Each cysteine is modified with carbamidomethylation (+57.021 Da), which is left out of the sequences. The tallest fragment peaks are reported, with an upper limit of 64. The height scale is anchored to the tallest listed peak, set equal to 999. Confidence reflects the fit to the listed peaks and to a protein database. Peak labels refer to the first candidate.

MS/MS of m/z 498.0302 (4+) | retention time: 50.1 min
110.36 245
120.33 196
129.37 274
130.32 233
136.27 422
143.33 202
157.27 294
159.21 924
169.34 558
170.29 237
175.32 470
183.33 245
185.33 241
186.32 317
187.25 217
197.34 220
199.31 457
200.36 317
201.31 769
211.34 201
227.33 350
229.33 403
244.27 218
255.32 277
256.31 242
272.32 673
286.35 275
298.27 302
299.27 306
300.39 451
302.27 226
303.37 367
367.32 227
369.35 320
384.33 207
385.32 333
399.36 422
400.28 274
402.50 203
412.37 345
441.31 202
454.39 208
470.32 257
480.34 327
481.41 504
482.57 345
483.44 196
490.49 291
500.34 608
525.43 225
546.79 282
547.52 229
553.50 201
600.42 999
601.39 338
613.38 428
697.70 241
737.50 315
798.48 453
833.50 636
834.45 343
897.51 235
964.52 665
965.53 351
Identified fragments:
y1+ 175.32
y2+ 303.37
y5+ 600.42
y6+ 737.50
y6++ 369.35
y8++ 490.49
y9++ 546.79
y11++ 697.70
b2+ 227.33
b3+ 298.27
b4+ 412.37
b5+ 525.43
b8+ 897.51
y1-H2O+ 157.27
y2-NH3+ 286.35
a2+ 199.31
imm(W) 159.21
y5+ 13C 601.39
Match: LIANIADWLELHPAEKR
Match confidence: high
Modifications: none
Mass error: +3.7 ppm
Matched intensity: 31%
Protein: 2-succinyl-5-enolpyruvyl-6-hydroxy-3-cyclohexene-1-carboxylate synthase (menD, Q8XDX8)
Residues: 326-342
Observed mass: 1988.092 Da
Order not fixed by the main ion series: D7-W8, E10-L11, P13-E15

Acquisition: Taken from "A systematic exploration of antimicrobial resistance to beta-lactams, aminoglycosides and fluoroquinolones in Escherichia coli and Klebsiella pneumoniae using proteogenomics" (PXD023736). The analysed material came from Escherichia coli. Conditions of this sample: material: cell pellet; medium: Mueller-Hinton II broth; time: overnight culture. Digestion protease: trypsin. Fragment spectra were generated by HCD and measured on Orbitrap Fusion Lumos. Low-resolution MS/MS; allow 0.5 m/z on fragment masses.